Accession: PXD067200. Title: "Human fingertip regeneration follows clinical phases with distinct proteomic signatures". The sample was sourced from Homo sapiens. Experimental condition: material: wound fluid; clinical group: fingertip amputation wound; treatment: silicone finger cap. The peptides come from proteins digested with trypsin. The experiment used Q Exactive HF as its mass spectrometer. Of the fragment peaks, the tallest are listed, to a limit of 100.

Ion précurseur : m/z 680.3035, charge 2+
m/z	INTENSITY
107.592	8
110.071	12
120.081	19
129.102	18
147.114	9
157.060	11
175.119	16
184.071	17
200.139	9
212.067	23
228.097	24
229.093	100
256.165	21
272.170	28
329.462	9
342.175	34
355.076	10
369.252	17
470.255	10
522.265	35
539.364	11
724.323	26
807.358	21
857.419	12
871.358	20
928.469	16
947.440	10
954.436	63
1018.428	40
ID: NNIFM[Oxidation]SN[Deamidated]SYPR
Match probability: 98%
Calculated mass: 1358.5925 Da; Intensity explained: 56%; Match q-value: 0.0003; Neutral mass: 1358.592 Da
Interpreted peaks: imm(F) (120.081), y1 (175.119), b2-NH3 (212.067), b2 (229.093), y2 (272.170), b3 (342.175), y4 (522.265), y6 (724.323), y7-CH4SO (807.358), y7 (871.358), y8 (1018.428)